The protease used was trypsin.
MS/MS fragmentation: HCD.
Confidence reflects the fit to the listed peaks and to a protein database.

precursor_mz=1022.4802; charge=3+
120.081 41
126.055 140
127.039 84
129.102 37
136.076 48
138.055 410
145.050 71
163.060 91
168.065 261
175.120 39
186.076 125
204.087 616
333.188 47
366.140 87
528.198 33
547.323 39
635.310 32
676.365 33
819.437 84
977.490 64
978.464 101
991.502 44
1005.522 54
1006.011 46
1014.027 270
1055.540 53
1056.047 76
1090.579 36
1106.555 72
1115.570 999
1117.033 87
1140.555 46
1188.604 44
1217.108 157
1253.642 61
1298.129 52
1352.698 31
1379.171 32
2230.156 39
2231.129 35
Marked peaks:
1115.570 Y1(2+)
204.087 ox HexNAc
138.055 ox HexNAc fragment
1014.027 Y0(2+)
168.065 ox HexNAc-2H2O
1217.108 Y2(2+)
186.076 ox HexNAc-H2O
366.140 ox HexHexNAc
977.490 b9
1298.129 Y3(2+)
333.188 y3
1188.604 Y1+Fuc(2+)
120.081 immonium F
2230.156 Y1
175.120 y1
547.323 y5
1090.579 b10
676.365 y6
528.198 ox Hex2HexNAc
1379.171 Y4(2+)
635.310 b6
Candidates, best first:
1. FTGTLDDKVLFN[+1038.3751]ETLSAR	90%
Theoretical neutral mass: 3064.4122 Da; Precursor error: +2.1 ppm; Cleavages seen: 7 of 17; Precursor neutral mass: 3064.419 Da